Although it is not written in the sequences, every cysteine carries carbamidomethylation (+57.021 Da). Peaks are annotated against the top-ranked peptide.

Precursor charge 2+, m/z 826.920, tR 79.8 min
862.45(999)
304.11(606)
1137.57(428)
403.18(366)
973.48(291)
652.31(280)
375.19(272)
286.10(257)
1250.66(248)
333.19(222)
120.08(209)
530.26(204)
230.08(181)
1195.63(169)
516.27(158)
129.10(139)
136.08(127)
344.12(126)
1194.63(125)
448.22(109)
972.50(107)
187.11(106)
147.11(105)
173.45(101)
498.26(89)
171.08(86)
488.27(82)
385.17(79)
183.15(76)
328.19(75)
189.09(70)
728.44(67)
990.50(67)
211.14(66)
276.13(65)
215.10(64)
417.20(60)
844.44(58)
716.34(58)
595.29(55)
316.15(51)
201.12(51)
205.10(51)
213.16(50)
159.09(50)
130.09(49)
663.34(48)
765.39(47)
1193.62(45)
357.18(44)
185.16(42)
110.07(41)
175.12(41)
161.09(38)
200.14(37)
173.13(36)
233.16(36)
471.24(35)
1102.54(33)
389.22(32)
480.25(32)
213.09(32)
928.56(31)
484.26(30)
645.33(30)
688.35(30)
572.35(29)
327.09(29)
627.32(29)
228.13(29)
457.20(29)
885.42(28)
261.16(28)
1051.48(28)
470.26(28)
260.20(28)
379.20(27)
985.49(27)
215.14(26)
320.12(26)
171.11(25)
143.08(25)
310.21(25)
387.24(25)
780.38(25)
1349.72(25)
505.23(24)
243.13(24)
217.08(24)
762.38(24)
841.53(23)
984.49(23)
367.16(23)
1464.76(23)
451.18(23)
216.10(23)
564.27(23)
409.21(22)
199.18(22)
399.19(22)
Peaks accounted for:
| m/z | ion |
|---|---|
| 147.11 | y1 |
| 333.19 | y2 |
| 448.22 | y3 |
| 595.29 | y4 |
| 652.31 | y5 |
| 765.39 | y6 |
| 862.45 | y7 |
| 990.50 | y8 |
| 1137.57 | y9 |
| 1250.66 | y10 |
| 1349.72 | y11 |
| 1464.76 | y12 |
| 189.09 | b2 |
| 304.11 | b3 |
| 403.18 | b4 |
| 516.27 | b5 |
| 663.34 | b6 |
| 129.10 | y1-H2O |
| 130.09 | y1-NH3 |
| 844.44 | y7-H2O |
| 972.50 | y8-H2O |
| 973.48 | y8-NH3 |
| 171.08 | b2-H2O |
| 286.10 | b3-H2O |
| 385.17 | b4-H2O |
| 498.26 | b5-H2O |
| 645.33 | b6-H2O |
| 161.09 | a2 |
| 375.19 | a4 |
| 488.27 | a5 |
| 171.11 | int IG |
| 183.15 | int PI-CO |
| 185.16 | int VL-CO |
| 187.11 | int DV-CO |
| 205.10 | int GF |
| 211.14 | int PI |
| 213.16 | int VL |
| 215.10 | int DV |
| 217.08 | int TD |
| 233.16 | int LF-CO |
| 261.16 | int LF |
| 276.13 | int FQ |
| 316.15 | int TDV |
| 320.12 | int GFD |
| 328.19 | int DVL |
| 389.22 | int LFQ |
| 530.26 | int PIGFD |
| 716.34 | int PIGFDW |
| 120.08 | imm(F) |
| 159.09 | imm(W) |
Match: STDVLFQPIGFDWK
Estimated confidence: very strong, 99%
Close rivals: none
PTMs: none
Molecular formula: C79H113N17O22
Theoretical neutral mass: 1651.8246 Da
Cleavages seen: 12 of 13
Protein: Ferrous iron transport protein B (feoB1, A0AA86AMM3)
Protein positions: 581-594
Species: Sulfurospirillum multivorans
Order not fixed by the main ion series: S1-T2

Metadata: Species listed for the study: Sulfurospirillum multivorans and Sulfurospirillum cavolei NBRC 109482. Sample details: material: cells; extract: crude extract, short SDS gel cleanup. The protein sample was treated with trypsin for digestion. Instrument: Orbitrap Fusion (fragmentation by HCD).